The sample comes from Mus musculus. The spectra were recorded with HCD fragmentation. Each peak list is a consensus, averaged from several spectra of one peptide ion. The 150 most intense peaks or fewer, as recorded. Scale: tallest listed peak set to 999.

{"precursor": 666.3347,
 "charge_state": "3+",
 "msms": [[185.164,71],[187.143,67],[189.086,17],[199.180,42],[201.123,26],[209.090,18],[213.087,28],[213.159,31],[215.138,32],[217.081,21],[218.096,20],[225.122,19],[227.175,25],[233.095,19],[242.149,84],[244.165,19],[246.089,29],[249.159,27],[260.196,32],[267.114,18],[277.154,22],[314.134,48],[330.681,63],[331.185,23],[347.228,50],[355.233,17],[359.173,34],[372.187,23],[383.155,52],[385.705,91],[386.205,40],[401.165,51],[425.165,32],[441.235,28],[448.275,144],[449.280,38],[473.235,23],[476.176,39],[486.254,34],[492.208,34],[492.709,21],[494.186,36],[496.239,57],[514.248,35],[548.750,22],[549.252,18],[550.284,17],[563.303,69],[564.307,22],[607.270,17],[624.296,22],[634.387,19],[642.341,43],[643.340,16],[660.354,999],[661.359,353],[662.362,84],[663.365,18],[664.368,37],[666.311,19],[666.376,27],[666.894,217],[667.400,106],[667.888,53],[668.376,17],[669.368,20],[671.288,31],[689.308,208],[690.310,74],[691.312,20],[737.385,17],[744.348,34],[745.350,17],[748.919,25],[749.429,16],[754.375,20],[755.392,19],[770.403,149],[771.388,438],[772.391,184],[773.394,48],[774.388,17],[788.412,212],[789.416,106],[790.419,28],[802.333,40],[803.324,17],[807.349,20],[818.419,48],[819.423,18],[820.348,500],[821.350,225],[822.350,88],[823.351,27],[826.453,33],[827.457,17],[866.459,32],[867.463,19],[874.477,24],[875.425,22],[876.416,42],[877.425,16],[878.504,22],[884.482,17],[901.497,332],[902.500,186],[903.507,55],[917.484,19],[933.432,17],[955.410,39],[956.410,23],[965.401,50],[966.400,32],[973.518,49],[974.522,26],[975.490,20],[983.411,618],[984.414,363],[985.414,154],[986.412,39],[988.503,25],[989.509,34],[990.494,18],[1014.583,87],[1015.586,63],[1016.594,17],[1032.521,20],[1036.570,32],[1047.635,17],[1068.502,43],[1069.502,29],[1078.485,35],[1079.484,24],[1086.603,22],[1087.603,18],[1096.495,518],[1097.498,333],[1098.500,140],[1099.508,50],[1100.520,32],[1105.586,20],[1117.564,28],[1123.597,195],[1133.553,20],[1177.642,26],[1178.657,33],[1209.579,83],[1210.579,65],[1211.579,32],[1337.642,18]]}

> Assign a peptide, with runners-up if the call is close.
#1 KGGETSEMYLIQPDTSIK (confidence 99%)

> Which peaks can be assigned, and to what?
189.086 is int. TS | 199.180 is int. LI-CO | 201.123 is int. SI | 213.087 is int. PD | 217.081 is int. SE | 227.175 is int. LI | 242.149 is int. IQ | 249.159 is int. YL-CO | 260.196 is y(2) | 277.154 is int. YL | 314.134 is int. PDT | 330.681 is y(6)^2+ | 331.185 is y(6)^2+ iso1 | 347.228 is y(3) | 355.233 is int. LIQ | 372.187 is b(4) | 385.705 is y(7)-H2O^2+ | 386.205 is y(7)-H2O^2+ iso1 | 401.165 is int. PDTS | 448.275 is y(4) | 449.280 is y(4) iso1 | 473.235 is b(5) | 492.208 is b(9)^2+ | 492.709 is b(9)^2+ iso1 | 514.248 is int. PDTSI | 548.750 is b(10)^2+ | 549.252 is b(10)^2+ iso1 | 563.303 is y(5) | 564.307 is y(5) iso1 | 642.341 is y(6)-H2O | 643.340 is y(6)-H2O iso1 | 660.354 is y(6) | 661.359 is y(6) iso1 | 662.362 is y(6) iso2 | 663.365 is y(6) iso3 | 689.308 is b(7) | 690.310 is b(7) iso1 | 691.312 is b(7) iso2 | 754.375 is y(13)-NH3^2+ | 770.403 is y(7)-H2O | 771.388 is y(7)-NH3 | 772.391 is y(7)-NH3 iso1 | 773.394 is y(7)-NH3 iso2 | 774.388 is y(7)-NH3 iso3 | 788.412 is y(7) | 789.416 is y(7) iso1 | 790.419 is y(7) iso2 | 802.333 is b(8)-H2O | 803.324 is b(8)-NH3 | 820.348 is b(8) | 821.350 is b(8) iso1 | 822.350 is b(8) iso2 | 823.351 is b(8) iso3 | 901.497 is y(8) | 902.500 is y(8) iso1 | 903.507 is y(8) iso2 | 955.410 is a(9) | 956.410 is a(9) iso1 | 965.401 is b(9)-H2O | 966.400 is b(9)-H2O iso1 | 983.411 is b(9) | 984.414 is b(9) iso1 | 985.414 is b(9) iso2 | 986.412 is b(9) iso3 | 1014.583 is y(9) | 1015.586 is y(9) iso1 | 1016.594 is y(9) iso2 | 1068.502 is a(10) | 1069.502 is a(10) iso1 | 1078.485 is b(10)-H2O | 1079.484 is b(10)-H2O iso1 | 1096.495 is b(10) | 1097.498 is b(10) iso1 | 1098.500 is b(10) iso2 | 1099.508 is b(10) iso3 | 1177.642 is y(10) | 1178.657 is y(10) iso1 | 1209.579 is b(11) | 1210.579 is b(11) iso1 | 1211.579 is b(11) iso2 | 1337.642 is b(12)

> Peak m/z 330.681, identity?
At m/z 330.681: y(6)^2+, corresponding to the last 6 residues (PDTSIK), charge 2+.

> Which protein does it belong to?
Fibrinogen beta chain (Fgb, Q8K0E8), residues 237 to 254.